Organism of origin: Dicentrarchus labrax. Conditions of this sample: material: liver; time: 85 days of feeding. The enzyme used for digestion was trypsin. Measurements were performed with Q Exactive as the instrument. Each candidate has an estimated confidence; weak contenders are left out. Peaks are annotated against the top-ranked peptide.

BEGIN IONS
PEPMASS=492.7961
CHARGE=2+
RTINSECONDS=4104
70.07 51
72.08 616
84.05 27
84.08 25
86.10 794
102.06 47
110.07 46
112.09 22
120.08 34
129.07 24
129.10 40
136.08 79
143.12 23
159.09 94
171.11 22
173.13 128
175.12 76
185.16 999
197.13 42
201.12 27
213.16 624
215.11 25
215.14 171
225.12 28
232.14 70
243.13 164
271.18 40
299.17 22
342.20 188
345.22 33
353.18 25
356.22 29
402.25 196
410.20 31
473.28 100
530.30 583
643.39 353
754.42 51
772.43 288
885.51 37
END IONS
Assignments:
- y1, 175.12
- y2, 232.14
- y3, 345.22
- y4, 402.25
- y5, 473.28
- y6, 530.30
- y7, 643.39
- y8, 772.43
- y9, 885.51
- b2, 213.16
- b3, 342.20
- y2-NH3, 215.11
- y8-H2O, 754.42
- a2, 185.16
- int(GA), 129.07
- int(LG-CO), 143.12
- int(LG), 171.11
- int(LE-CO), 215.14
- int(LE-H2O), 225.12
- int(LE), 243.13
- int(LGAG), 299.17
- int(LEL), 356.22
- imm(V), 72.08
- imm(E-H2O), 84.05
- imm(L/I), 86.10
- imm(E), 102.06
- imm(R-NH3), 112.09
Candidates, best first:
1. VLELGAGIGR, 0.99
Modifications: none
Molecular formula: C43H77N13O13
Precursor error: +1.3 ppm
Share of listed intensity explained: 89%
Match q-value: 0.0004
Protein: phosphoethanolamine N-methyltransferase (pmt, A0A8C4GPJ6)
Species: Dicentrarchus labrax
Neutral mass: 983.578 Da
Residues the ladder does not order: none